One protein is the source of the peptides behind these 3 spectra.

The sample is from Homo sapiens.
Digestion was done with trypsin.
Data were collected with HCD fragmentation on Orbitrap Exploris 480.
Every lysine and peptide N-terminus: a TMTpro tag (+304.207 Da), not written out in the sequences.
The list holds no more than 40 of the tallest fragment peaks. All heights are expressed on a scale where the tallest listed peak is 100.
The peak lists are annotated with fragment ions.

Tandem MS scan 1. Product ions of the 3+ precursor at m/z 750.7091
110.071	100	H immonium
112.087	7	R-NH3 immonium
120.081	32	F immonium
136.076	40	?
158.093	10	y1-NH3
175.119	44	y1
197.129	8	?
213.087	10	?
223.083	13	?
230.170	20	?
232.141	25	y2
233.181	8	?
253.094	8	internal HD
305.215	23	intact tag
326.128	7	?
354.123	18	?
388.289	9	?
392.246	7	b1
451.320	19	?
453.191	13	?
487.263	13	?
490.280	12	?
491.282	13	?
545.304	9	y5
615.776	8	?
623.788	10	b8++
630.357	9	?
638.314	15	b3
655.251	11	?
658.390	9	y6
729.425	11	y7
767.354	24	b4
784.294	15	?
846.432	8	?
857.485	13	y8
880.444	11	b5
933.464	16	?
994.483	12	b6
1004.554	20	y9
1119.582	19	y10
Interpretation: SMDELNHDFQALALEGR
How sure: secure

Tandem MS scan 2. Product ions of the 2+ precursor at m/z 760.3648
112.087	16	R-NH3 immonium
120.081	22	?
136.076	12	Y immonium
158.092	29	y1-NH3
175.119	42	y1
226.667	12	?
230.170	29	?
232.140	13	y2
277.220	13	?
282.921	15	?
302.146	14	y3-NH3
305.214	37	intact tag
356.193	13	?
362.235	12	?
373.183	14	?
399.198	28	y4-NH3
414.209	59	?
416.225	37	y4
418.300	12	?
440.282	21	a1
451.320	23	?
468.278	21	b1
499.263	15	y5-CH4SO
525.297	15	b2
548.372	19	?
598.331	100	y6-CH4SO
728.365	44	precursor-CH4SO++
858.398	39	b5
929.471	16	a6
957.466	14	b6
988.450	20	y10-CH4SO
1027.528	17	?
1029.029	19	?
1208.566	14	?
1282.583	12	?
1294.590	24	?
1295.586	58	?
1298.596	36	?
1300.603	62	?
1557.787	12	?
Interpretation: YGMSDVM[Oxidation]PSGR
How sure: secure

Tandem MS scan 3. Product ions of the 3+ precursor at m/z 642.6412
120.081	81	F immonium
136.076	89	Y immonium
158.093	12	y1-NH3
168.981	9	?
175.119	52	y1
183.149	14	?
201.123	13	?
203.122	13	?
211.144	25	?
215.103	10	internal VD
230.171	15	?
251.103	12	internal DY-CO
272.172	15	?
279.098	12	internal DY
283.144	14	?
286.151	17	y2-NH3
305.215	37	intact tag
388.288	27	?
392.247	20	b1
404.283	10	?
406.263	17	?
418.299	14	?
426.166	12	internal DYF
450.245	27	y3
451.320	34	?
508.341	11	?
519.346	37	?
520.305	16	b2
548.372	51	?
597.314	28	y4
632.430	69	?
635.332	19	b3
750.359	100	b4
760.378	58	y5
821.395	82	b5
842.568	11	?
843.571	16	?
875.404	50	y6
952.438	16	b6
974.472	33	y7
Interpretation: SQDDAMVDYFFQR
How sure: secure

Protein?
Pumilio homolog 1 (PUM1, Q14671).

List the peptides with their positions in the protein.
SQDDAMVDYFFQR (75-87), SMDELNHDFQALALEGR (124-140), YGMSDVMPSGR (819-829).

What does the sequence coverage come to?
3% coverage, from 41 of 1186 residues.